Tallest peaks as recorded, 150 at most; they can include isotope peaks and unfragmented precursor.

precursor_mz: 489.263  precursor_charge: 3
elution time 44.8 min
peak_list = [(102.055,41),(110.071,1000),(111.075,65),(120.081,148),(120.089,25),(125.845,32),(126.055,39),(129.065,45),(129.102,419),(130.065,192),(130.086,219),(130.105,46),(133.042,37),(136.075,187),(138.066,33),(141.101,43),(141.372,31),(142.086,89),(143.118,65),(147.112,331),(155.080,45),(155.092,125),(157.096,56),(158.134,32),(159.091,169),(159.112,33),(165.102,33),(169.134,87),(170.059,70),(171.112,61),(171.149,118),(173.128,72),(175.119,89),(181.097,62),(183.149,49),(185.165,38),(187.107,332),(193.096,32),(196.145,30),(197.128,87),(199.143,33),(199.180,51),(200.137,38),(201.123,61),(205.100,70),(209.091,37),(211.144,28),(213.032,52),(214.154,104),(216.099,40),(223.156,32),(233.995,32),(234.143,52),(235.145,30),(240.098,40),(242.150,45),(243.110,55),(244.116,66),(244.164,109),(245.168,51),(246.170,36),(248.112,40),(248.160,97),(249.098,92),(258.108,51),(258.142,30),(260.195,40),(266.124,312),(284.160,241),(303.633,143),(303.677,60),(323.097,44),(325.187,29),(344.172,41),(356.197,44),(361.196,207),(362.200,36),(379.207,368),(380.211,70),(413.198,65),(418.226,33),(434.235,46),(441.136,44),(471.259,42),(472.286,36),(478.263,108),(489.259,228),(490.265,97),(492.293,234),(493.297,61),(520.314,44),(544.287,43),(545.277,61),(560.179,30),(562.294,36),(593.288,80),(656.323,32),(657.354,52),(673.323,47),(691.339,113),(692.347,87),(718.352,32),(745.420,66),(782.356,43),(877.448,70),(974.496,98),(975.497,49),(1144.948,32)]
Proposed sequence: HQILPK(+58.01)EQWTK - more likely than not, 75%; else something unlisted - less likely, 25%
Annotated peaks: 102.055 [imm(E)]; 110.071 [imm(H)]; 111.075 [imm(H) M+1]; 129.102 [y(1)-H2O]; 130.086 [y(1)-NH3]; 130.105 [y(1)-H2O M+1]; 147.112 [y(1)]; 159.091 [imm(W)]; 183.149 [int(LP-CO)]; 211.144 [int(LP)]; 214.154 [int(QI-CO)]; 240.098 [int(EQ-H2O)]; 242.150 [int(QI)]; 248.112 [b(2)-H2O]; 248.160 [y(2)]; 249.098 [b(2)-NH3]; 258.108 [int(EQ)]; 266.124 [b(2)]; 284.160 [int(PK(+58.01))]; 361.196 [b(3)-H2O]; 362.200 [b(3)-H2O M+1]; 379.207 [b(3)]; 380.211 [b(3) M+1]; 434.235 [y(3)]; 492.293 [b(4)]; 493.297 [b(4) M+1]; 544.287 [y(8)++]; 545.277 [y(4)-NH3]; 562.294 [y(4)]; 673.323 [y(5)-H2O]; 691.339 [y(5)]; 692.347 [y(5) M+1]; 877.448 [y(6)]; 974.496 [y(7)]; 975.497 [y(7) M+1]

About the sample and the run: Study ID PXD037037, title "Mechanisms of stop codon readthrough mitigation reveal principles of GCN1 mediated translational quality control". The study covers Caenorhabditis elegans and Homo sapiens. Enzyme: trypsin. The instrument was Q Exactive HF, and the fragmentation method was HCD.